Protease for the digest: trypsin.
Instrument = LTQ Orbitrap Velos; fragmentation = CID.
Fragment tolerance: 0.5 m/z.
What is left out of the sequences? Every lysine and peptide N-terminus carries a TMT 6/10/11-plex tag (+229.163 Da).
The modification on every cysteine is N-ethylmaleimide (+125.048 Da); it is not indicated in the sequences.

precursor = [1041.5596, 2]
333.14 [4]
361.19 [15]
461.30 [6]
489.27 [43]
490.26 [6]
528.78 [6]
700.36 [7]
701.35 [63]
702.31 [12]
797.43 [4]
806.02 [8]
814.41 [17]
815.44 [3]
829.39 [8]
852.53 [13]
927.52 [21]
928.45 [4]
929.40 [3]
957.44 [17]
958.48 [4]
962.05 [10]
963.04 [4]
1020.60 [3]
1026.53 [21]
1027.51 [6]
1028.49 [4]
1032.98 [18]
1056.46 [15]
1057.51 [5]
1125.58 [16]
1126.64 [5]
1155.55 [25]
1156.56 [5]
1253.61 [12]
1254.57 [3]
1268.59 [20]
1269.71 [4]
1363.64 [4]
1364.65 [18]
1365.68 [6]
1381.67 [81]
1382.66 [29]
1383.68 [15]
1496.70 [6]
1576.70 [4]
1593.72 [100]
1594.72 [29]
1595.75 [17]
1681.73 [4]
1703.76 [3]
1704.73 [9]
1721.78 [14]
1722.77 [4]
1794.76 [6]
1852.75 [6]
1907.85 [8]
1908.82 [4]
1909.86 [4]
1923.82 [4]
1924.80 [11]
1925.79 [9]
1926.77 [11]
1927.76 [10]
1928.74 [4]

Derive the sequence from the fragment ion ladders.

With a charge of 2+, the precursor at m/z 1041.5596 amounts to 2081.105 Da as a neutral molecule.

y fragments, read from the C-terminus, starting with one water and one proton (19.018):
y ion 700.36: +681.34 = an unresolved gap
y ion 814.41: +114.05 = N
y ion 927.52: +113.11 = L/I
y ion 1026.53: +99.01 = V
y ion 1125.58: +99.05 = V
y ion 1253.61: +128.03 = Q
y ion 1381.67: +128.06 = Q
y ion 1496.70: +115.03 = D
y ion 1593.72: +97.02 = P
y ion 1721.78: +128.06 = Q
Gap from the last y ion to MH+: 360.33 = M with the terminal +229.16

b series, N-terminal end first, starting from the mass of a proton (1.007):
b1 361.19: +360.18 = M with the terminal +229.16
b2 489.27: +128.08 = Q
b4 701.35: +212.08 = a gap, perhaps D + P, or L/I + V
b5 829.39: +128.04 = Q
b6 957.44: +128.05 = Q
b7 1056.46: +99.02 = V
b8 1155.55: +99.09 = V
b9 1268.59: +113.04 = L/I
b ion 1681.73: +413.14 = an unresolved gap
b ion 1794.76: +113.03 = L/I
b ion 1907.85: +113.09 = L/I
From the last b ion to the whole peptide (MH+ - H2O): 156.25 = R

From b 1681.73, y 700.36 and the neutral mass: 298.97 = a gap, perhaps A + C(+125.05), or L/I + W

So far the sequence reads MQPDQQVVLN[gap 298.97]LLR, with masses in place of the unread parts. L stands for leucine or isoleucine, which have the same mass.

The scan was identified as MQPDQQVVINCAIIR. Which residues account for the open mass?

The gap of 298.97 is C[Nethylmaleimide]A, calculated 299.094.
Its calculated mass is 2081.096 Da, and the precursor gives 2081.105.

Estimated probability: 0.99
Peak labels: a1 = 333.14 | b1 = 361.19 | a2 = 461.30 | b2 = 489.27 | b2+i = 490.26 | y5 = 700.36 | b4 = 701.35 | b4+i = 702.31 | y6 = 814.41 | y6+i = 815.44 | b5 = 829.39 | y14-H2O^2 = 852.53 | y7 = 927.52 | y7+i = 928.45 | b6 = 957.44 | b6+i = 958.48 | y8 = 1026.53 | y8+i = 1027.51 | b7 = 1056.46 | b7+i = 1057.51 | y9 = 1125.58 | y9+i = 1126.64 | b8 = 1155.55 | b8+i = 1156.56 | y10 = 1253.61 | y10+i = 1254.57 | b9 = 1268.59 | b9+i = 1269.71 | y11-H2O = 1363.64 | b10-H2O or y11-NH3 = 1364.65 | y11 = 1381.67 | y12 = 1496.70 | y13-NH3 = 1576.70 | y13 = 1593.72 | y13+i = 1594.72 | b12 = 1681.73 | y14-H2O = 1703.76 | y14-NH3 = 1704.73 | y14 = 1721.78 | y14+i = 1722.77 | b13 = 1794.76 | b14 = 1907.85 | b14+i = 1908.82